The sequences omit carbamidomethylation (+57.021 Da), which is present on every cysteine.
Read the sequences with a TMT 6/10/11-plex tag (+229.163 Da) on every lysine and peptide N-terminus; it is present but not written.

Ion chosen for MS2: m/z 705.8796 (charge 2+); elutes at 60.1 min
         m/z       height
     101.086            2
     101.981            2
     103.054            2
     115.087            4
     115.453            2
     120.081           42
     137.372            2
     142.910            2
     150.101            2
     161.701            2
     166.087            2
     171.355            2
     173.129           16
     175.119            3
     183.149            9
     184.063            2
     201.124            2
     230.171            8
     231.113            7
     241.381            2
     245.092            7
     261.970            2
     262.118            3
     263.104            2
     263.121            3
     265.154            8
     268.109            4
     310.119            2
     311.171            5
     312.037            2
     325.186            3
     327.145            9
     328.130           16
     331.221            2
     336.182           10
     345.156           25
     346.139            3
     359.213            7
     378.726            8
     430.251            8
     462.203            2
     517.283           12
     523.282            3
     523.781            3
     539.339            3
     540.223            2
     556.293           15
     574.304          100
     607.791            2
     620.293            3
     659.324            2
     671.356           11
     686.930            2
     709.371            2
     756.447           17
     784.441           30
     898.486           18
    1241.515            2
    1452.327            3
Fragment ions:
immonium F 120.081
y(1) 166.087
TV-CO internal 173.129
TV internal 201.124
whole tag 230.171
NF internal 262.118
y(2) 265.154
PIN internal 325.186
a(1) 331.221
b(1) 359.213
b(2) 430.251
b(3) 517.283
b(4)-H2O 556.293
b(4) 574.304
b(5) 671.356
a(6) 756.447
b(6) 784.441
b(7) 898.486
Sequence: EASGPINFTVF
How sure: 0.99
Mods: only the fixed ones | Molecular formula: C63[13C]4H100N13[15N]O19 | Precursor error: +3.7 ppm | Matched intensity: 64% | Bonds covered: 9 of 10 | Termini: one end was not made by the enzyme | Stretches of unproven order: F8-T9

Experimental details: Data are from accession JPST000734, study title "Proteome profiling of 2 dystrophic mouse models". Species sampled: Mus musculus. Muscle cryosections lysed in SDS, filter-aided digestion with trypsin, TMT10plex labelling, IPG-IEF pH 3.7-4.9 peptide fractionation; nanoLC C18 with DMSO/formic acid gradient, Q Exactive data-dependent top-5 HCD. The sample: strain: C57BL/6 background; material: tibialis anterior muscle; health: mixed: healthy and Duchenne muscular dystrophy models; time: 80 weeks of age; multiplexed genotypes: wild type, mdx, mdx52 (3 mice each); fraction: IEF fraction 04. Protein cleavage by trypsin. Tandem mass spectra were obtained on Q Exactive by means of HCD fragmentation.